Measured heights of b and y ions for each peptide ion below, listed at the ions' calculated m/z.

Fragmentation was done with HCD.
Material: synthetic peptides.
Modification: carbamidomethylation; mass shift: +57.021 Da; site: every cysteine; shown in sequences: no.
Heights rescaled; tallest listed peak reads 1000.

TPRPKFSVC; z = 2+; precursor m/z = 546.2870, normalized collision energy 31
179.048|1000 "y1"
278.117|290 "y2"
355.209|120 "b3"
364.216|80 "b6^2"
365.149|100 "y3"
407.732|120 "b7^2"
457.266|290 "b8^2"
495.763|140 "y8^2"
580.357|140 "b5"
814.457|170 "b7"
913.525|450 "b8"

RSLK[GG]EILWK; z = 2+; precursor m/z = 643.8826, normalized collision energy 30
147.113|300 "y1"
333.192|570 "y2"
357.224|20 "b3"
364.706|20 "b5^2"
421.248|90 "b6^2"
446.276|150 "y3"
477.790|120 "b7^2"
559.360|70 "y4"
570.830|140 "b8^2"
599.362|60 "b4"
688.403|20 "y5"
728.405|240 "b5"
841.489|310 "b6"
954.573|1000 "b7"
1130.657|20 "y8"
1140.652|340 "b8"

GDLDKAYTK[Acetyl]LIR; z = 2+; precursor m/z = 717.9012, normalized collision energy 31
173.056|20 "b2"
175.119|140 "y1"
286.140|80 "b3"
288.203|50 "y2"
401.167|100 "b4"
401.287|50 "y3"
517.821|270 "y8^2"
529.262|30 "b5"
571.393|70 "y4"
575.335|150 "y9^2"
600.299|190 "b6"
631.877|230 "y10^2"
672.440|290 "y5"
689.390|30 "y11^2"
763.362|60 "b7"
835.504|730 "y6"
906.541|1000 "y7"
1034.636|240 "y8"
1147.599|30 "b10"
1149.663|160 "y9"
1260.683|10 "b11"
1262.747|10 "y10"

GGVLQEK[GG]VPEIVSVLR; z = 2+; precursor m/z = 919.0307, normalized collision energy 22
175.119|40 "y1"
214.119|40 "b3"
288.203|30 "y2"
327.203|70 "b4"
455.261|80 "b5"
474.303|100 "y4"
573.372|60 "y5"
584.304|100 "b6"
686.456|30 "y6"
691.904|20 "y11^2"
755.933|150 "y12^2"
812.475|140 "y13^2"
826.442|190 "b7"
862.009|220 "y14^2"
912.551|1000 "y8"
925.510|680 "b8"
1011.620|280 "y9"
1022.563|10 "b9"
1151.605|20 "b10"
1253.758|150 "y10"
1264.690|30 "b11"
1363.758|50 "b12"
1382.800|140 "y11"
1510.859|50 "y12"
1549.858|20 "b14"
1662.943|20 "b15"

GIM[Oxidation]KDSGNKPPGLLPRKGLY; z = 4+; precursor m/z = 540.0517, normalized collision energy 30
171.113|114 "b2"
182.081|143 "y1"
318.148|71 "b3"
367.221|71 "y6^2"
404.248|300 "y11^3"
423.763|14 "y7^2"
446.947|29 "y12^3"
474.234|14 "b9^2"
522.761|43 "b10^2"
532.979|257 "y15^3"
557.343|371 "y10^2"
561.270|100 "b5"
571.321|57 "y16^3"
599.798|43 "b12^2"
602.673|29 "b17^3"
605.869|1000 "y11^2"
614.019|114 "y17^3"
656.340|100 "b13^2"
659.375|71 "b19^3"
663.031|257 "y18^3"
669.916|29 "y12^2"
733.436|200 "y6"
819.367|43 "b8"
856.478|29 "y16^2"
947.461|29 "b9"
1113.678|29 "y10"

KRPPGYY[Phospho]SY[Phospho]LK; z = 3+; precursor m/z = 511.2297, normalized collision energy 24
147.113|230 "y1"
285.203|150 "b2"
350.200|50 "b6^2"
417.148|80 "y5^2"
471.715|40 "b7^2"
498.679|190 "y6^2"
575.717|90 "y8^2"
590.259|170 "y4"
624.243|1000 "y9^2"
636.746|50 "b9^2"
693.288|140 "b10^2"
702.293|470 "y10^2"
833.288|170 "y5"
1053.373|30 "y7"

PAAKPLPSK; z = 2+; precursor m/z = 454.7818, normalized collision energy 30
147.113|490 "y1"
169.097|670 "b2"
234.145|300 "y2"
240.134|460 "b3"
331.198|1000 "y3"
368.229|300 "b4"
381.729|80 "b8^2"
406.255|210 "y8^2"
465.282|80 "b5"
541.334|940 "y5"
578.366|270 "b6"
669.429|260 "y6"
740.466|860 "y7"
762.451|80 "b8"
811.504|860 "y8"

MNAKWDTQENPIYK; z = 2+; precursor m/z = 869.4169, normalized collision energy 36
147.113|360 "y1"
246.091|1000 "b2"
310.176|930 "y2"
317.128|480 "b3"
423.260|40 "y3"
445.223|40 "b4"
520.313|870 "y4"
552.743|30 "b9^2"
609.764|40 "b10^2"
631.302|270 "b5"
634.356|240 "y5"
711.357|40 "y11^2"
746.329|150 "b6"
763.398|100 "y6"
847.377|80 "b7"
891.457|80 "y7"
975.435|80 "b8"
992.505|220 "y8"
1104.478|90 "b9"
1107.532|270 "y9"
1218.521|270 "b10"
1293.611|360 "y10"
1421.706|30 "y11"

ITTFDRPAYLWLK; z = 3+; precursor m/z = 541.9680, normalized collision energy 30
147.113|210 "y1"
215.139|220 "b2"
260.197|190 "y2"
446.276|90 "y3"
523.811|90 "y8^2"
533.272|20 "b9^2"
559.360|30 "y4"
581.324|80 "y9^2"
654.859|220 "y10^2"
682.854|10 "b11^2"
705.382|1000 "y11^2"
722.424|20 "y5"
734.383|20 "b6"
739.396|10 "b12^2"
755.906|860 "y12^2"
890.513|30 "y7"
1065.536|80 "b9"
1364.700|40 "b11"

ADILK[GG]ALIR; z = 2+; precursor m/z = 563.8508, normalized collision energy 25
175.119|310 "y1"
187.071|70 "b2"
288.203|380 "y2"
300.155|560 "b3"
357.735|30 "y5^2"
401.287|230 "y3"
413.239|210 "b4"
414.277|470 "y6^2"
470.819|800 "y7^2"
472.324|720 "y4"
528.332|130 "y8^2"
655.377|300 "b5"
714.462|1000 "y5"
726.414|110 "b6"
827.546|640 "y6"
839.499|250 "b7"
940.630|130 "y7"
952.583|220 "b8"

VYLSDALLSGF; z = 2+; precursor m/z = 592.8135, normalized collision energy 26
166.086|1000 "y1"
223.108|670 "y2"
263.139|230 "b2"
310.140|370 "y3"
376.223|60 "b3"
423.224|170 "y4"
536.308|450 "y5"
649.319|170 "b6"
762.403|470 "b7"
875.487|140 "b8"